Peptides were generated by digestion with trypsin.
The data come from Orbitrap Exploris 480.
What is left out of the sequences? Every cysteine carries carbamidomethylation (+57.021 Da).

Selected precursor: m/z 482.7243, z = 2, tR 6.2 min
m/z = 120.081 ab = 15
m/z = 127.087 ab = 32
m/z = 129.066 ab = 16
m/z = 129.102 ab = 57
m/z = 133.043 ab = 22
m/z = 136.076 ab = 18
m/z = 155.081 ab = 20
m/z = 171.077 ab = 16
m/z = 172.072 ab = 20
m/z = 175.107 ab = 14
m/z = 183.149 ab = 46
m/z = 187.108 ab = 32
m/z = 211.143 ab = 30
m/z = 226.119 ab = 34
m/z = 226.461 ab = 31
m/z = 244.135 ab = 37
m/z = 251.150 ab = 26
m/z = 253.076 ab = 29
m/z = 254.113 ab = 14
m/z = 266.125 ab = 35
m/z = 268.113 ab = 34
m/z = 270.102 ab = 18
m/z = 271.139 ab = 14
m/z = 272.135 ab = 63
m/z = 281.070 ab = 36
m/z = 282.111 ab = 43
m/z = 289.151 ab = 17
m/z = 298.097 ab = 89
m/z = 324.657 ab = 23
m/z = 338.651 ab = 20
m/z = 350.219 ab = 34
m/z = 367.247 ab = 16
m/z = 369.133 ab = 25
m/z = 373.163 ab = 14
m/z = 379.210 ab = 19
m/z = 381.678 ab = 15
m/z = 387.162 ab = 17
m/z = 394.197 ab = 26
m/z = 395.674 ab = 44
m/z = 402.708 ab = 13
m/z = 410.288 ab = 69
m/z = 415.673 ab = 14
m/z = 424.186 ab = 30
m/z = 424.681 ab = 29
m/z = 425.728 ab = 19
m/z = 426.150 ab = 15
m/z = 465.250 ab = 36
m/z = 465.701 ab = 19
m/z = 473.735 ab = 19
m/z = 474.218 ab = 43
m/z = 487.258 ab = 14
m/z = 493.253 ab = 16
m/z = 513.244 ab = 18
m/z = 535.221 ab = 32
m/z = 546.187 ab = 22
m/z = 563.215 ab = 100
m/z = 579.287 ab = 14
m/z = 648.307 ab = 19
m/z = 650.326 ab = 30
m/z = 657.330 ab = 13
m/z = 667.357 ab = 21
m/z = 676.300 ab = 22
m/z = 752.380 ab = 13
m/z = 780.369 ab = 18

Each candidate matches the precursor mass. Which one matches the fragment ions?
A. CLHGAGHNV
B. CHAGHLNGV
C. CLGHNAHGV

B.

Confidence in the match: 99%
Peak assignments: b(5) = 563.215 | b(2) = 298.097 | b(7) 2+ = 395.674 | b(5) 2+ = 282.111 | internal-HAG = 266.125 | a(5) = 535.221 | b(8) 2+ = 424.186 | y(7)-NH3 = 650.326 | y(8)-NH3 2+ = 394.197 | b(3) = 369.133 | a(1) = 133.043 | b(6) = 676.300 | y(7) = 667.357 | b(6) 2+ = 338.651 | internal-AGHL = 379.210 | a(6) = 648.307 | a(2) = 270.102 | y(3) = 289.151 | b(7)-NH3 2+ = 387.162 | y(2) = 175.107 | y(3)-H2O = 271.139 | y(6)-NH3 = 579.287 | b(8)-NH3 2+ = 415.673 | y(8) 2+ = 402.708